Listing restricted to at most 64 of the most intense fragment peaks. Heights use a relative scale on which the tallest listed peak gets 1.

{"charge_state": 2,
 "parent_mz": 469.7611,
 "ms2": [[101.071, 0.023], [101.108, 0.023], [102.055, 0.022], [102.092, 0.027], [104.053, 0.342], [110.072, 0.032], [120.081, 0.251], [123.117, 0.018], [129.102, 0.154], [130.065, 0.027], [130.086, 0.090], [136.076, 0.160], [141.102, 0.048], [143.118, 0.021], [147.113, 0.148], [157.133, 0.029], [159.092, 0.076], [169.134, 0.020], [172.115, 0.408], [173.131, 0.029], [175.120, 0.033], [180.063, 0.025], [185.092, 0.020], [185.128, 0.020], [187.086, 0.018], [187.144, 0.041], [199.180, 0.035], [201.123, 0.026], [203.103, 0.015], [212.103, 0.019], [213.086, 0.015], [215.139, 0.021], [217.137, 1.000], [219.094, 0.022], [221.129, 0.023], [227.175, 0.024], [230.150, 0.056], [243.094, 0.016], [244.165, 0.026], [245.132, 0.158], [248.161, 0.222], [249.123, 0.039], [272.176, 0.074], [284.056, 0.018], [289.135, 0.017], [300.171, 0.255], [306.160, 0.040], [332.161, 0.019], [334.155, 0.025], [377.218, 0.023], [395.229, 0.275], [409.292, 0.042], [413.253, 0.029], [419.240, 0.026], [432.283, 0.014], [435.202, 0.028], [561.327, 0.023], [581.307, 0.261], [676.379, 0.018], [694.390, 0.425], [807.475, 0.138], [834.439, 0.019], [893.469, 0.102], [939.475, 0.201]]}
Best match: MIIWFTK, 99%
Chemical formula: C47H71N9O9S
Theoretical neutral mass: 937.5095 Da
Precursor mass error: -2.0 ppm
Matched intensity: 72%
Bond coverage: 6 of 6
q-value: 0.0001
Species: Danio rerio
Precursor neutral mass: 937.508 Da
Residues whose order the peaks leave open: none
Annotated peaks: {"y1": 147.113, "y2": 248.161, "y3": 395.229, "y4": 581.307, "y5": 694.390, "y6": 807.475, "b2": 245.132, "y1-H2O": 129.102, "y1-NH3": 130.086, "y2-H2O": 230.150, "y3-H2O": 377.218, "y5-H2O": 676.379, "a2": 217.137, "int(II-CO)": 199.180, "int(FT-CO)": 221.129, "int(II)": 227.175, "int(FT)": 249.123, "int(IW-CO)": 272.176, "int(IW)": 300.171, "int(WF-CO)": 306.160, "int(WF)": 334.155, "int(IIW)": 413.253, "int(WFT)": 435.202, "Imm-K": 101.108, "Imm-M": 104.053, "Imm-F": 120.081, "Imm-W": 159.092}

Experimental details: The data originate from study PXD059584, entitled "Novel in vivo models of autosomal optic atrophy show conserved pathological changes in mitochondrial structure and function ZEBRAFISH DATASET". The sample analysed here came from Danio rerio. Digested with trypsin. The data come from Q Exactive. Fragment peaks have been charge-reduced to 1+ wherever their charge could be determined.